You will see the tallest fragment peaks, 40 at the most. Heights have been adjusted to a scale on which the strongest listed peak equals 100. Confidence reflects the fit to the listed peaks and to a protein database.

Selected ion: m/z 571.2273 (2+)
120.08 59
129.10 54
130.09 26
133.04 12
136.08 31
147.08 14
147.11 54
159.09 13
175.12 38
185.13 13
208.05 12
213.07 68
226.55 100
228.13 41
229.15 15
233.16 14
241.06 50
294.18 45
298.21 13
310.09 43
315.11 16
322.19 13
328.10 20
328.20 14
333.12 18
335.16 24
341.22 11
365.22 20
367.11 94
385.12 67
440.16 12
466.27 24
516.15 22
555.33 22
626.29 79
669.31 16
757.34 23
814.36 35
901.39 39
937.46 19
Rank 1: C(pyrocam)PSGMC(cam)TAFK
Probability correct: 75%
Observed mass: 1140.440 Da
Peak annotations:
* 147.11 = y(1) +K
* 294.18 = y(2) +F
* 365.22 = y(3) +A
* 466.27 = y(4) +T
* 626.29 = y(5) +C(cam)
* 757.34 = y(6) +M
* 814.36 = y(7) +G
* 901.39 = y(8) +S
* 241.06 = b(2) +C(pyrocam)P
* 328.10 = b(3) +S
* 385.12 = b(4) +G
* 516.15 = b(5) +M
* 129.10 = y(1)-18
* 130.09 = y(1)-17
* 310.09 = b(3)-18
* 367.11 = b(4)-18
* 213.07 = a(2)
* 315.11 = internal C(cam)TA-18
* 333.12 = internal C(cam)TA
* 120.08 = imm. F
* 133.04 = imm. C(cam)

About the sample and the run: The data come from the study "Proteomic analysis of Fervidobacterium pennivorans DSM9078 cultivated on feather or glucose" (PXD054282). Sample organism: Fervidobacterium pennivorans DSM 9078. The sample: strain: DSM 9078; genome: CP003260. Digest: trypsin. The mass spectrometer was Orbitrap Exploris 480.